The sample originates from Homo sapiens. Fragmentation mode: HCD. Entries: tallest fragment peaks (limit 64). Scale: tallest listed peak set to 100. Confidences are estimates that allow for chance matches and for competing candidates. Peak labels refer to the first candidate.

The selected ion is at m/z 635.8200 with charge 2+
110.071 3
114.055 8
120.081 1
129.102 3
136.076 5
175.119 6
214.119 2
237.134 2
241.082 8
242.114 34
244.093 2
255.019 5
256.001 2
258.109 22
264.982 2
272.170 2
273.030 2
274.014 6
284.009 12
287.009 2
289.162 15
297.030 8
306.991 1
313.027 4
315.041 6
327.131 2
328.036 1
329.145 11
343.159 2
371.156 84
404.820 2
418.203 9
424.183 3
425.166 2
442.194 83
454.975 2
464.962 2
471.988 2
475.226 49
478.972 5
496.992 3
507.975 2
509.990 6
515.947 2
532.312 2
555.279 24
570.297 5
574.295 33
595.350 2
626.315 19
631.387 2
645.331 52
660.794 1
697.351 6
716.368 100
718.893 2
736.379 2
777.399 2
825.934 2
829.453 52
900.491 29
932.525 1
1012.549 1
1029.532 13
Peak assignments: 114.055 -> b1, 175.119 -> y1, 214.119 -> a2, 242.114 -> b2, 244.093 -> GEG internal, 258.109 -> QE internal, 289.162 -> y3, 329.145 -> QEA internal, 343.159 -> a3, 371.156 -> b3, 418.203 -> y4, 424.183 -> b4-H2O, 425.166 -> b4-NH3, 442.194 -> b4, 475.226 -> y5, 555.279 -> b5, 570.297 -> y12-H2O²⁺, 574.295 -> y6, 626.315 -> b6, 645.331 -> y7, 697.351 -> b7, 716.368 -> y8, 829.453 -> y9, 900.491 -> y10, 1029.532 -> y11
Ranked matches:
  (+42.01)-AQEAIAAVGEGGR, probability 0.90
PTMs: acetylation on the N-terminus
Formula: C52H87N17O20
Error: -4.6 ppm
Intensity explained: 85%
Protein match: EEF1A lysine methyltransferase 1 (EEF1AKMT1, Q8WVE0)
Taxon: Homo sapiens